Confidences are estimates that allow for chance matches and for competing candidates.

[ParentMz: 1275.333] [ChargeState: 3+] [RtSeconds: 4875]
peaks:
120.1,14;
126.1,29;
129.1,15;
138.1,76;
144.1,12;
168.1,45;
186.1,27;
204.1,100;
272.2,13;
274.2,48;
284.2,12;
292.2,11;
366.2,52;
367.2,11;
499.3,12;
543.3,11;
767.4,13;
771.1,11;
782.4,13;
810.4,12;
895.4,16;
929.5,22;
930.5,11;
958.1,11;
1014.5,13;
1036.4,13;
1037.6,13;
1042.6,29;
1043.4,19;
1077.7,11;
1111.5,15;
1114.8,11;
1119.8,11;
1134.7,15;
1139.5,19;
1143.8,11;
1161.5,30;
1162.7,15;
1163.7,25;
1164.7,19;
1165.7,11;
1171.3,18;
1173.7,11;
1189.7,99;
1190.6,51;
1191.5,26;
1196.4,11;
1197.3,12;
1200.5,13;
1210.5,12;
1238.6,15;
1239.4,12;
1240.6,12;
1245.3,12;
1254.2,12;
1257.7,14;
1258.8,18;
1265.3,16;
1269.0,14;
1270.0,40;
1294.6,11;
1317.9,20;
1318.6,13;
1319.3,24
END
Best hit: RTVAAPSVFIFPPSDEQLKSGTASVVCLLNNFYPR
How sure: very likely, 90%
Mods: none
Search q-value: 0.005
Protein match: Immunoglobulin kappa constant (IGKC, P01834)
Protein's organism: Homo sapiens
Measured neutral mass: 3822.977 Da
Order taken from the database: R1-A5, P6-V8, I10-F11, P12-G21, T22-A23, S24-V25, N30-Y33, P34-R35
Ions assigned: y2 272.2, y6 810.4, y8 1036.4, y9 1139.5, y10 1238.6, y24++ 1318.6, b5 499.3, b8 782.4, b9 929.5, b11 1189.7, b21++ 1114.8, b23++ 1200.5, a1 129.1, b10 or b19++ 1042.6, immonium F 120.1, b9 13C 930.5, b11 13C 1190.6

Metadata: Origin (species): Homo sapiens. Sample details: material: cerebrospinal fluid. The proteins underwent trypsin digestion. Which instrument and fragmentation? Orbitrap Fusion Lumos and HCD. The fragment scans are low resolution (about ±0.5 m/z).